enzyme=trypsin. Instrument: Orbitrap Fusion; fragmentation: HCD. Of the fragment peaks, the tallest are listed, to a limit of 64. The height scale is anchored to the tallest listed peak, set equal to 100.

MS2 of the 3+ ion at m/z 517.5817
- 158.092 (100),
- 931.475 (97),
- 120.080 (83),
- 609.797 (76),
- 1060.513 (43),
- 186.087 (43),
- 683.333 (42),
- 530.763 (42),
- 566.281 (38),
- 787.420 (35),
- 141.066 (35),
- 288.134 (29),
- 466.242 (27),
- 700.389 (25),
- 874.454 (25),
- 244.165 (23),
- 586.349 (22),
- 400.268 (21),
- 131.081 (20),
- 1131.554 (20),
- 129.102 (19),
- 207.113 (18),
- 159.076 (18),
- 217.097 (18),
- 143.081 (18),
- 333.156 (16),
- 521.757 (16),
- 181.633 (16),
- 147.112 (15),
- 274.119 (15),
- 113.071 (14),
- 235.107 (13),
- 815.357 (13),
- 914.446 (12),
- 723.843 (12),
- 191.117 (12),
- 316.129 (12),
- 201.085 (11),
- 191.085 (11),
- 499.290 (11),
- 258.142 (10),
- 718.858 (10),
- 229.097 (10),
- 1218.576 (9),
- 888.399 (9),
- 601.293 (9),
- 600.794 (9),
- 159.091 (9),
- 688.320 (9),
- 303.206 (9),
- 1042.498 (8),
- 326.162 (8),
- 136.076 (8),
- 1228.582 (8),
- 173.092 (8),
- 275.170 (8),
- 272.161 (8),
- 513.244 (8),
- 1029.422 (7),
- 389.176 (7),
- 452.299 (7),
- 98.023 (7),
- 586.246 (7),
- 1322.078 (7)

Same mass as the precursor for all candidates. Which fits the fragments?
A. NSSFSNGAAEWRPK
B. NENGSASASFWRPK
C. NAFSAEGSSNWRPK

C fits best. Count of matched b and y ions: 5 for A, 5 for B and 18 for C.

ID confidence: confident
Assigned peaks: 147.11 (y1+) | 244.17 (y2+) | 400.27 (y3+) | 586.35 (y4+) | 700.39 (y5+) | 787.42 (y6+) | 874.45 (y7+) | 931.48 (y8+) | 466.24 (y8++) | 1060.51 (y9+) | 530.76 (y9++) | 1131.55 (y10+) | 566.28 (y10++) | 1218.58 (y11+) | 609.80 (y11++) | 683.33 (y12++) | 186.09 (b2+) | 333.16 (b3+) | 129.10 (y1-H2O+) | 914.45 (y8-NH3+) | 1042.50 (y9-H2O+) | 521.76 (y9-H2O++) | 600.79 (y11-H2O++) | 316.13 (b3-NH3+) | 158.09 (a2+) | 131.08 (internal-SA-CO) | 141.07 (internal-SA-H2O) | 159.08 (internal-SA) | 173.09 (internal-AE-CO) | 201.09 (internal-AE) | 207.11 (internal-FS-CO) | 217.10 (internal-FS-H2O) | 235.11 (internal-FS) | 120.08 (Imm-F) | 159.09 (Imm-W) | 601.29 (y11-H2O++ 13C)